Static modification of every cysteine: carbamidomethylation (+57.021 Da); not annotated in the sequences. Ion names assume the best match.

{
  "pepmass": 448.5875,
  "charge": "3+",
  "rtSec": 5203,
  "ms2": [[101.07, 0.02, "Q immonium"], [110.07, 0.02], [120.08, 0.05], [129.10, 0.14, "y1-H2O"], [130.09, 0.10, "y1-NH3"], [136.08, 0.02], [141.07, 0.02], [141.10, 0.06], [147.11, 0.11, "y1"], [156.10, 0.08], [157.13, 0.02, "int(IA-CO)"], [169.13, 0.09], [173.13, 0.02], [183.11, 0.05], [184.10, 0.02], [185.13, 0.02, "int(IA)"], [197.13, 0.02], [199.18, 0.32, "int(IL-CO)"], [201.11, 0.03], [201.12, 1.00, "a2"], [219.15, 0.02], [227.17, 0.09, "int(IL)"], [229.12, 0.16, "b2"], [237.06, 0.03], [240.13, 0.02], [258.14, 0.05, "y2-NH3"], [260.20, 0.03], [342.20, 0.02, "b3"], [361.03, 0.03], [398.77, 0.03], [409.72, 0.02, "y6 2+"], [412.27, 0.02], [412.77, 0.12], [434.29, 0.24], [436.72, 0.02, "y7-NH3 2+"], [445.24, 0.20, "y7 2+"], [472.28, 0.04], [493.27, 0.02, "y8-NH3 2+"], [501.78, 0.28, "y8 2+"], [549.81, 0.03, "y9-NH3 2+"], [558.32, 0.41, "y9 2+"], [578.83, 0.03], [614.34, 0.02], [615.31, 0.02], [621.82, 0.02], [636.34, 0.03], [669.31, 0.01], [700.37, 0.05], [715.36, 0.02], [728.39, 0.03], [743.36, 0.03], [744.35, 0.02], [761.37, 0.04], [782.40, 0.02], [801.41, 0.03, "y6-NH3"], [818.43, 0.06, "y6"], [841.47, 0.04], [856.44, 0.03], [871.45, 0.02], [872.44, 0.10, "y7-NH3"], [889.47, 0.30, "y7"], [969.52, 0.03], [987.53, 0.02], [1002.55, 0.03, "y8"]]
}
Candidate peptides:
  DILIACRLNQK | 99%
Elemental formula: C57H102N18O17S
Calculated monoisotopic mass: 1342.7391 Da
Bonds covered: 5 of 10
Species: Homo sapiens
Observed mass: 1342.741 Da
Stretches of unproven order: D1-I2, C6-Q10

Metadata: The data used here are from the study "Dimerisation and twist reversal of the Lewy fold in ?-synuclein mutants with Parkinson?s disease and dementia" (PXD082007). Organism of origin: Homo sapiens. Experimental condition: material: brain; extract: sarkosyl-insoluble fraction; clinical group: Parkinson's disease; method: label-free LC-MS/MS, Q Exactive Plus. The proteins were cleaved with trypsin. Spectra were acquired by HCD fragmentation.